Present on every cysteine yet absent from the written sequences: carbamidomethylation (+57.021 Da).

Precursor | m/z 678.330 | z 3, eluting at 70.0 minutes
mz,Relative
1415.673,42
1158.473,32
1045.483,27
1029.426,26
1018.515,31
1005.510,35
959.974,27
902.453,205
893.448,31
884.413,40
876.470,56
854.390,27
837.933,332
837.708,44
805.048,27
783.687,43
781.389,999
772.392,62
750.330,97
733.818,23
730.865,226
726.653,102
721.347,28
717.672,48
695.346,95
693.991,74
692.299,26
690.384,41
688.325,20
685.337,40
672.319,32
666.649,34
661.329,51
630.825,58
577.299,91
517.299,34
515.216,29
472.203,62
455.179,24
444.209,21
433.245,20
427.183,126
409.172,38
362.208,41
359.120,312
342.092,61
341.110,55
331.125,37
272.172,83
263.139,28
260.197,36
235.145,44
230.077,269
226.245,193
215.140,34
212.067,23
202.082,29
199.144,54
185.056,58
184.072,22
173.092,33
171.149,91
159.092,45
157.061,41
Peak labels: y(2) (260.197) | y(5) (517.299) | y(9) (1018.515) | y(11) 2+ (630.825) | y(12) 2+ (695.346) | y(13) 2+ (730.865) | y(14) 2+ (781.389) | y(15) 2+ (837.933) | y(16) 2+ (902.453) | y(17) 2+ (959.974) | b(2) (230.077) | b(3) (359.120) | b(4) (472.203) | y(16)-H2O 2+ (893.448) | b(2)-H2O (212.067) | b(3)-H2O (341.110) | b(3)-NH3 (342.092) | b(4)-NH3 (455.179) | b(13)-NH3 2+ (750.330) | a(2) (202.082) | a(3) (331.125) | a(4) (444.209) | prec-H2O 3+ (672.319) | TA internal (173.092) | IT internal (215.140)
Candidate peptides:
- NN[+0.9840]EITAEEITERDEGALK | 75%
- N[+0.9840]NEITAEEITERDEGALK | 20%
Precursor neutral mass: 2031.968 Da

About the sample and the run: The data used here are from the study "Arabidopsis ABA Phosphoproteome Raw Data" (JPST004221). The biological material was derived from Arabidopsis thaliana. Conditions of this sample: strain: Col-0; genotype: wild type; material: root; treatment: abscisic acid (ABA); dose: 50 µM; time: 0 min; extract: phosphopeptide enrichment (HAMMOC). Proteolysis: trypsin. Instrument: Q Exactive; fragmentation: HCD.